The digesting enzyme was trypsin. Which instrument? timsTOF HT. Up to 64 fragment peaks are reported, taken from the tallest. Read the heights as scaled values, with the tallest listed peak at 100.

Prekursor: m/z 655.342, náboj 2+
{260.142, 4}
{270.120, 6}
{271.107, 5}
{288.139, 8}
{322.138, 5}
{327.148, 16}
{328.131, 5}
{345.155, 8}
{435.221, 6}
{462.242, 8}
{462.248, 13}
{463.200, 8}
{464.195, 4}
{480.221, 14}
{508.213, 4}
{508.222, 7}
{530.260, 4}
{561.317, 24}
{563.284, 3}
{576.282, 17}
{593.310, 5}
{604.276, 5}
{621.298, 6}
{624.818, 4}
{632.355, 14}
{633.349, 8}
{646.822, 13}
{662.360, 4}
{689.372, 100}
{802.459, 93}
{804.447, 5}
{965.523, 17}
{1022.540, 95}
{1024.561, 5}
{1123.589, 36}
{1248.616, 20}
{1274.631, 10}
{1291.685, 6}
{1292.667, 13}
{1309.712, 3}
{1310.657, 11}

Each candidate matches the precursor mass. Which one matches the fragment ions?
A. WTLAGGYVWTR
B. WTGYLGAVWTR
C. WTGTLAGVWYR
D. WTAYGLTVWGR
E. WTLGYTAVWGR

Candidate B. Ion matches (b and y): 5 for A, 12 for B, 5 for C, 3 for D and 5 for E.

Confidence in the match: firm
Annotation:
260.14	a2
270.12	b2-H2O
288.14	b2
322.14	internal TGY
327.15	b3-H2O
345.16	b3
462.25	y3
508.22	b4
561.32	y4
593.31	a5
621.30	b5
632.36	y5
646.82	precursor-NH3(2+)
689.37	y6
802.46	y7
965.52	y8
1022.54	y9
1123.59	y10